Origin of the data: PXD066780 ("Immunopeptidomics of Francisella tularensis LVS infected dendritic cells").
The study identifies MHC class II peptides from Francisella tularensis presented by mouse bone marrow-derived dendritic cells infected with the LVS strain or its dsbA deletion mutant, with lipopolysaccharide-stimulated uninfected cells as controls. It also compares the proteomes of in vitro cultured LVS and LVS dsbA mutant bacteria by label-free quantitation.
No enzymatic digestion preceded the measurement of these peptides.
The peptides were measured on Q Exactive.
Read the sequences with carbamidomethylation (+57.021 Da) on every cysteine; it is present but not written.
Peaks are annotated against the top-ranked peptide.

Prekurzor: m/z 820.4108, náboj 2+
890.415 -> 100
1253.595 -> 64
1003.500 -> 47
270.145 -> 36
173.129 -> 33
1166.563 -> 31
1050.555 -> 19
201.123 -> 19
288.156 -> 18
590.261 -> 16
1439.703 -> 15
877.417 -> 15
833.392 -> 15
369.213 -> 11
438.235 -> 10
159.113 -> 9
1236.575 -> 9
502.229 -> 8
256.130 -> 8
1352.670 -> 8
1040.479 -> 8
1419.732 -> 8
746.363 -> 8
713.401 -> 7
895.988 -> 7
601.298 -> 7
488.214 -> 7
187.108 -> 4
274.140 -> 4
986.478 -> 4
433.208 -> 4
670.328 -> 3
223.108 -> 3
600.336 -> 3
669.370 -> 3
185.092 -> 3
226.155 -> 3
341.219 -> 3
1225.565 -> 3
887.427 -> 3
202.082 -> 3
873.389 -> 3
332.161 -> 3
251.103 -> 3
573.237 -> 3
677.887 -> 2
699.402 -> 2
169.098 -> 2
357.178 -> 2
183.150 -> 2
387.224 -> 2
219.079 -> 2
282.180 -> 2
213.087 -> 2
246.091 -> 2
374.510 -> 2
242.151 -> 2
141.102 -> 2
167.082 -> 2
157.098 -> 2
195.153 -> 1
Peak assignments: 590.261: y6; 746.363: y7; 833.392: y8; 890.415: y9; 1003.500: y10; 1166.563: y11; 1253.595: y12; 1352.670: y13; 1439.703: y14; 201.123: b2; 288.156: b3; 387.224: b4; 1050.555: b10; 1419.732: b14; 573.237: y6-NH3; 873.389: y9-NH3; 986.478: y10-NH3; 1236.575: y12-NH3; 270.145: b3-H2O; 369.213: b4-H2O; 173.129: a2; 141.102: internal PA-CO; 159.113: internal SV-CO; 169.098: internal PA; 187.108: internal SV; 202.082: internal SN; 223.108: internal SY-CO; 246.091: internal NM; 251.103: internal SY; 256.130: internal PAS; 274.140: internal SVS
Top hit: SLSVSYIGSRPASNMA
Confidence in the match: confident, 99%
Modifications: none; Formula: C69H114N20O24S; Precursor mass error: +2.1 ppm; Bonds covered: 10 of 15; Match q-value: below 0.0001; Protein's organism: Bos taurus; Measured neutral mass: 1638.807 Da; Order not fixed by the main ion series: S1-L2, P11-N14, M15-A16